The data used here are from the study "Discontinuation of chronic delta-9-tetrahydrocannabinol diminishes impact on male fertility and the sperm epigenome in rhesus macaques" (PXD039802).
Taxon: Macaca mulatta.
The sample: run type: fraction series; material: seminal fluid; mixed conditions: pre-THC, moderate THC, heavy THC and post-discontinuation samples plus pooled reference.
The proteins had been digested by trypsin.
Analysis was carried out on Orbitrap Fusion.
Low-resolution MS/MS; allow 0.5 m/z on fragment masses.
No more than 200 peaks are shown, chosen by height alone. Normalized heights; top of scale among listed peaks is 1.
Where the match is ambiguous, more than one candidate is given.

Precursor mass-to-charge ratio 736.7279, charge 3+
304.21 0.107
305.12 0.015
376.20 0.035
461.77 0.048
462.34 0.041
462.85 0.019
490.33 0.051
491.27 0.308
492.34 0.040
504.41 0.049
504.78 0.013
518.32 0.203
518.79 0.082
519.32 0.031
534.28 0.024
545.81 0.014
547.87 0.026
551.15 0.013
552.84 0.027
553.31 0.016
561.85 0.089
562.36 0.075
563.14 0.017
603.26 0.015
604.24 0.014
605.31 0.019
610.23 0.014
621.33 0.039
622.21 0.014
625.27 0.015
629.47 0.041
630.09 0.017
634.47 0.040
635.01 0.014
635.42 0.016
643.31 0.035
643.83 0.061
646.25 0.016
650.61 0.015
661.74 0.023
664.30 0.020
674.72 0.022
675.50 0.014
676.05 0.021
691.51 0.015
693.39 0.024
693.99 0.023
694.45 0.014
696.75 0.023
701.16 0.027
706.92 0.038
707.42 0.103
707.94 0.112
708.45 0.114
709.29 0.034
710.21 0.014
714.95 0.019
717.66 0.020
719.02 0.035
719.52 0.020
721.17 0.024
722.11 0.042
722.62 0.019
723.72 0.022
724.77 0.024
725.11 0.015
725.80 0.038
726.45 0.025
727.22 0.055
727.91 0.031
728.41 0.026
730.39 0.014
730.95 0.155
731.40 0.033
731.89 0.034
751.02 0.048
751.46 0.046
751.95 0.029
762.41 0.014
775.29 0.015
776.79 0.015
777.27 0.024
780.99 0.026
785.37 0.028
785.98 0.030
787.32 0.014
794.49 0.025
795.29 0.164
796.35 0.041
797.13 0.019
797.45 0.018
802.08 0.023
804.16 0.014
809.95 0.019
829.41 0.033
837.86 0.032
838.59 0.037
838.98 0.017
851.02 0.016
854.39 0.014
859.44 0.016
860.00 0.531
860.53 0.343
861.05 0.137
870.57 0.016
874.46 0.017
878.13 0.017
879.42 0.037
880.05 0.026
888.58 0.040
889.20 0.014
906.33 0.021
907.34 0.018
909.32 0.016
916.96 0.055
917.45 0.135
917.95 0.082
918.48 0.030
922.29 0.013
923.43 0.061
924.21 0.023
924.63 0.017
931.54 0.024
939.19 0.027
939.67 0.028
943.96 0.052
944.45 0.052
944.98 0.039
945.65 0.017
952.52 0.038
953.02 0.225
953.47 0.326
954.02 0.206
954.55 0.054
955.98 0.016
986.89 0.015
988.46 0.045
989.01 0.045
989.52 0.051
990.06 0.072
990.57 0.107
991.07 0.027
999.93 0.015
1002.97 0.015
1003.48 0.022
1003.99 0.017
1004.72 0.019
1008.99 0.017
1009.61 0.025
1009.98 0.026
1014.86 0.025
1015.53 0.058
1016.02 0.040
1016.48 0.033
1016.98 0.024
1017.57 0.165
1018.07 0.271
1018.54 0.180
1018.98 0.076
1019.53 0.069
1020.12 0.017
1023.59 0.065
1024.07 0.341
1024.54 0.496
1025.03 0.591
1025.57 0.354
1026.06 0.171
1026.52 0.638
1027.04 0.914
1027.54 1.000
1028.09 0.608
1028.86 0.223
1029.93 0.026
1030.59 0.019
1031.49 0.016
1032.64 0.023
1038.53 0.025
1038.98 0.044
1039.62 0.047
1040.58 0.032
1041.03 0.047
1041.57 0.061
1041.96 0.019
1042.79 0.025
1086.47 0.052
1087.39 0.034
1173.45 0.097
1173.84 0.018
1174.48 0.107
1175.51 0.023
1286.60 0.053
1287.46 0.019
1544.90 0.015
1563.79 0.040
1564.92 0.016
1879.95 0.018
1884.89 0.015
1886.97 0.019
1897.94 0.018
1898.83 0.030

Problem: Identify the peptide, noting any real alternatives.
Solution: (tmtpro)-ANK(tmtpro)ISYQSSSTEER [99%]

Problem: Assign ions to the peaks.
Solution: 304.21 (y2+), 376.20 (b1+), 490.33 (b2+), 518.32 (b4++), 534.28 (y4+), 561.85 (b5++), 621.33 (y5+), 622.21 (y5+ M+1), 707.42 (b7++), 708.45 (y6+), 709.29 (y6+ M+1), 730.95 (precursor-H2O+++), 751.02 (b8++), 794.49 (b9++), 795.29 (y7+), 796.35 (y7+ M+1), 860.00 (y12++), 888.58 (b11++), 917.45 (y13++), 923.43 (y8+), 953.47 (b12++), 1017.57 (b13++), 1018.54 (b4-NH3+), 1086.47 (y9+), 1087.39 (y9+ M+1), 1173.45 (y10+), 1286.60 (y11+), 1287.46 (y11+ M+1)

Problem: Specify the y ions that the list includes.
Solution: y2, y4, y5, y6, y7, y8, y9, y10, y11, y12 and y13.

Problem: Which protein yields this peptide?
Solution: Semenogelin II (A0A5F8AN13), residues 397 to 410; number of other genes with the same peptide: 1.